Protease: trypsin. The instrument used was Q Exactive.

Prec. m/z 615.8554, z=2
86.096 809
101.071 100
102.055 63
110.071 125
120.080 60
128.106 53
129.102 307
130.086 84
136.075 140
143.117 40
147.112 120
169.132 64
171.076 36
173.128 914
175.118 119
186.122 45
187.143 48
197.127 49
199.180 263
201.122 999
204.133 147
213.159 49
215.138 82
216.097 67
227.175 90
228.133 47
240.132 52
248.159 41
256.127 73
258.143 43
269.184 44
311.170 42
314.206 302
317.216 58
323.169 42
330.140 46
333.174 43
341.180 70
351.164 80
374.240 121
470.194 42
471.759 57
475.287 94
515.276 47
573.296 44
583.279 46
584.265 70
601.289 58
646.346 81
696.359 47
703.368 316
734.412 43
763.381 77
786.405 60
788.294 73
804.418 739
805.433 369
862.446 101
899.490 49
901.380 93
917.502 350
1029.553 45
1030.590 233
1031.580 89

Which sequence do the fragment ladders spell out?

The 2+ precursor at m/z 615.8554 corresponds to a neutral mass of 1229.696 Da.

y-ion ladder, read starting at the C-terminus, from H2O plus a proton (19.018):
y1 147.112: +128.094 = K
y2 204.133: +57.021 = G
y3 317.216: +113.083 = L/I
y4 374.240: +57.024 = G
y5 475.287: +101.047 = T
y7 646.346: +171.059 = possibly G + N
y8 703.368: +57.022 = G
y9 804.418: +101.050 = T
y10 917.502: +113.084 = L/I
y11 1030.590: +113.088 = L/I
What is left from the last y ion to MH+: 200.11 = possibly L/I + S, or T + V

From the N-terminus, the b series, with one proton (1.007) as its origin:
b2 201.122: +200.115 = possibly L/I + S, or T + V
b3 314.206: +113.084 = L/I

These steps get as far as [gap 200.115]LLTG[gap 171.059]TGLGK, leaving the gaps open. Read L as L or I.

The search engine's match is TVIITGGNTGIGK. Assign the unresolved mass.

Gap 200.115 -> TV (200.116)
Gap 171.059 -> GN (171.064)
Total: 1229.698 Da calculated, 1229.696 Da from the precursor.

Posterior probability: 0.99
Assignments:
- 147.112: y1
- 204.133: y2
- 317.216: y3
- 374.240: y4
- 475.287: y5
- 646.346: y7
- 703.368: y8
- 804.418: y9
- 917.502: y10
- 1030.590: y11
- 201.122: b2
- 314.206: b3
- 129.102: y1-H2O
- 130.086: y1-NH3
- 186.122: y2-H2O
- 786.405: y9-H2O
- 899.490: y10-H2O
- 173.128: a2
- 187.143: IT-CO internal
- 197.127: IT-H2O internal
- 199.180: II-CO internal
- 213.159: VI internal
- 215.138: IT internal
- 216.097: NT internal
- 227.175: II internal
- 228.133: GIG internal
- 330.140: TGGN internal
- 86.096: imm L/I